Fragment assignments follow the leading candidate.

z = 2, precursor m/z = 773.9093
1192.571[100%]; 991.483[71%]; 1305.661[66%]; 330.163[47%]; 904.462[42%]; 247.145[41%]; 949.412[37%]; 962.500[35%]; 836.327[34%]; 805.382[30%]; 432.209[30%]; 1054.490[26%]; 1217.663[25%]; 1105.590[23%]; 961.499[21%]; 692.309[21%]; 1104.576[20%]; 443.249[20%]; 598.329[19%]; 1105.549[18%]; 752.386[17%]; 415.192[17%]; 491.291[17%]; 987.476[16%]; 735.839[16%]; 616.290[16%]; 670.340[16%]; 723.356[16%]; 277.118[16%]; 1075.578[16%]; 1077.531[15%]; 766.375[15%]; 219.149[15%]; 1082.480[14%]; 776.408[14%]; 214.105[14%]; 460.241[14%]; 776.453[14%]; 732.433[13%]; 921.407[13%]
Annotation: 692.309 y5, 805.382 y6, 904.462 y7, 991.483 y8, 1104.576 y9, 1217.663 y10, 330.163 b3, 443.249 b4
Best candidate: SELILSVLDC[+57.0215]IER (confident)
Precursor mass error: -2.1 ppm
Intensity explained: 27%
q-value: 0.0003
Neutral mass: 1545.804 Da

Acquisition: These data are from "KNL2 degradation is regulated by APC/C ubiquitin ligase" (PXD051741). The sample under study is from Arabidopsis thaliana. The sample: extract: IgG bead affinity purification, in-gel tryptic digest. Proteins were subjected to digestion with trypsin. The mass spectrometer used for acquisition was maXis.